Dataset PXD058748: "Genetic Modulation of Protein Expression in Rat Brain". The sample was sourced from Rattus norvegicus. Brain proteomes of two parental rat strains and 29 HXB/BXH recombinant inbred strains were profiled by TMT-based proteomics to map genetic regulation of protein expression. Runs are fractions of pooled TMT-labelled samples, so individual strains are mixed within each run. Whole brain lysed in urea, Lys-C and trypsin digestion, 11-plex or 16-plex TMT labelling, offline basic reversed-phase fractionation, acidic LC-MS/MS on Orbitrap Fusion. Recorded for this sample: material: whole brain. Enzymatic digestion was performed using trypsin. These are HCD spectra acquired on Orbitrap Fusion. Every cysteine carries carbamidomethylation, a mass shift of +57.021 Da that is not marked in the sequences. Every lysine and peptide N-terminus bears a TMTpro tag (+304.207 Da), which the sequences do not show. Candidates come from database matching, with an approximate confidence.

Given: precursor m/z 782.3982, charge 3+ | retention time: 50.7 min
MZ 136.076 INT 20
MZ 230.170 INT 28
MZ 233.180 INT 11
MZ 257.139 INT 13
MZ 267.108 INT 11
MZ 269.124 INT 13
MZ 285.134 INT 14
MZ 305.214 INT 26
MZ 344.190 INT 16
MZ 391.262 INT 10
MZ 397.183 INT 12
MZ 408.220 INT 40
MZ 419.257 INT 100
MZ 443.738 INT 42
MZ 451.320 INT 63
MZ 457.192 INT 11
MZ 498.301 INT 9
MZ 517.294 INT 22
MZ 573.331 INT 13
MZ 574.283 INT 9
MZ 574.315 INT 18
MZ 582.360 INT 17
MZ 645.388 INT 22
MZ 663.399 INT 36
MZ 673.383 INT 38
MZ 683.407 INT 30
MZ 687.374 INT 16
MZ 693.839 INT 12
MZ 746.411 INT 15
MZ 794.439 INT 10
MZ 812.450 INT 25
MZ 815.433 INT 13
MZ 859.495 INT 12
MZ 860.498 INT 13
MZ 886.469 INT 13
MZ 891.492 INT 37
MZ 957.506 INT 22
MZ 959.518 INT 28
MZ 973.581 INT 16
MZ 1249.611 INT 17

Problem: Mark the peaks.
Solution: 451.32 is y1, 582.36 is y2, 683.41 is y3, 812.45 is y4, 959.52 is y5, 419.26 is b1, 573.33 is b3, 687.37 is b4, 815.43 is b5, 886.47 is b6, 957.51 is b7, 1249.61 is b9, 693.84 is b10++, 794.44 is y4-H2O, 498.30 is b2-H2O, 391.26 is a1, 257.14 is int HF-CO, 267.11 is int EH, 269.12 is int PGN, 285.13 is int HF, 397.18 is int PGNQ, 136.08 is Y immonium, 305.21 is whole tag

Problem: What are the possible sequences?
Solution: NPGNQAAYEHFETMK 99%

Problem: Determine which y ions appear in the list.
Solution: y1, y2, y3, y4 and y5.

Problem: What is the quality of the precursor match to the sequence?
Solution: The theoretical value, m/z 782.3995, yields a relative error of -1.7 ppm.

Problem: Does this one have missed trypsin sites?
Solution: The peptide contains none.